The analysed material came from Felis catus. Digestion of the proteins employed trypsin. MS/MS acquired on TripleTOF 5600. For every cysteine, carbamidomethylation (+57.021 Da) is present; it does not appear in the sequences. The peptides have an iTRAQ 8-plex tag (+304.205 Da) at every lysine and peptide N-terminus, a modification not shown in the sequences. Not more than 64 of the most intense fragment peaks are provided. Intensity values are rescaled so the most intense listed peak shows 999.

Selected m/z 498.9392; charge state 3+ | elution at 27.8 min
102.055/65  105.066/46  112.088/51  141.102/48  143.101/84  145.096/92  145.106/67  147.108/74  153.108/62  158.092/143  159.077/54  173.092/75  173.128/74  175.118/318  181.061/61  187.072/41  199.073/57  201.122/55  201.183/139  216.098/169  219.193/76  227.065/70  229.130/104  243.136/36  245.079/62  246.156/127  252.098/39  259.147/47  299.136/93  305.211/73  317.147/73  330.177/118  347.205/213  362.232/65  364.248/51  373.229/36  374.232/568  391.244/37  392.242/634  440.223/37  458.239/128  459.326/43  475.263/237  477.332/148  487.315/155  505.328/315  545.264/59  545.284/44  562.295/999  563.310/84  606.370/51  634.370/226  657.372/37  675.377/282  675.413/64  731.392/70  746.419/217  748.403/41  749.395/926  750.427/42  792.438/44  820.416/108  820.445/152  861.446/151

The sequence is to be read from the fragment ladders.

The precursor at m/z 498.9392, charge 3+, has a neutral mass of 1493.796 Da.

y series, C-terminal residue first, counted from water plus a proton (19.018):
y1 175.118: +156.100 = R
y2 246.156: +71.038 = A
y3 347.205: +101.049 = T
y4 475.263: +128.058 = Q
y5 562.295: +87.032 = S
y6 675.377: +113.082 = L/I
y7 746.419: +71.042 = A
y8 861.446: +115.027 = D
From the last y ion up to MH+: 633.36 = a gap that this step does not resolve

b ions in order from the N-terminus, measured from a proton (1.007):
b1 392.242: +391.235 = S with the terminal +304.21
b2 505.328: +113.086 = L/I
b3 634.370: +129.042 = E
b4 749.395: +115.025 = D
b5 820.445: +71.050 = A

The peptide assignment is SLEDALSQTAR, for which the calculated mass is 1493.799 Da. The mass differences alone cannot distinguish L from I.

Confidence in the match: confident, 99%
Annotation: 102.055: Imm-E; 112.088: Imm-R-17; 145.096: int(TA-28); 158.092: y1-17; 159.077: int(DA-28); 173.092: int(TA); 173.128: int(LS-28); 175.118: y1; 187.072: int(DA); 201.122: int(LS); 216.098: int(SQ); 227.065: int(ED-18); 229.130: y2-17; 243.136: int(LE); 245.079: int(ED); 246.156: y2; 299.136: int(SQT-18); 305.211: cleaved tag; 317.147: int(SQT); 330.177: y3-17; 347.205: y3; 364.248: a1; 392.242: b1; 458.239: y4-17; 475.263: y4; 477.332: a2; 487.315: b2-18; 505.328: b2; 545.264: y5-17; 562.295: y5; 606.370: a3; 634.370: b3; 657.372: y6-18; 675.377: y6; 731.392: b4-18; 746.419: y7; 749.395: b4; 792.438: a5; 820.445: b5; 861.446: y8